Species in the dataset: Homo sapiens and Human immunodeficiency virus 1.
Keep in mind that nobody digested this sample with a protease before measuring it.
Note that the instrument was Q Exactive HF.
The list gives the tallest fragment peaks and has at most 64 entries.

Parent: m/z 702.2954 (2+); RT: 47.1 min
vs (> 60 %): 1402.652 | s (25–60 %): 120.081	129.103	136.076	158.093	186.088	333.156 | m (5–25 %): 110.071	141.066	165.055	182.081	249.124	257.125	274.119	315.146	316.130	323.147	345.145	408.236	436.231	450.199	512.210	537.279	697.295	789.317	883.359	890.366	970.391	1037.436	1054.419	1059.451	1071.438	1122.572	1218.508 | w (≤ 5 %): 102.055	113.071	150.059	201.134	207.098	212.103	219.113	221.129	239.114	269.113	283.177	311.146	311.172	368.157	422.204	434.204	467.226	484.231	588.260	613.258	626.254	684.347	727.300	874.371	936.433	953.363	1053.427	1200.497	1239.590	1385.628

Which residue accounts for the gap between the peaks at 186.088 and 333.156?
The gap equals 147.068 and corresponds to phenylalanine (F), which has a residue mass of 147.068.

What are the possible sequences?
NAFTSGEHTNYY, very strong

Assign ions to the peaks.
immonium E (102.055) | immonium H (110.071) | immonium F (120.081) | immonium Y (136.076) | a2 (158.093) | y1 (182.081) | b2 (186.088) | internal AF (219.113) | internal FT-CO (221.129) | internal HT (239.114) | internal FT (249.124) | b3-H2O (315.146) | b3-NH3 (316.130) | b3 (333.156) | y2 (345.145) | internal EHT (368.157) | b4 (434.204) | y5 (697.295) | y7 (883.359) | y8-NH3 (953.363) | y8 (970.391) | y9-H2O (1053.427) | y9-NH3 (1054.419) | b10 (1059.451) | y9 (1071.438) | y10-H2O (1200.497) | y10 (1218.508)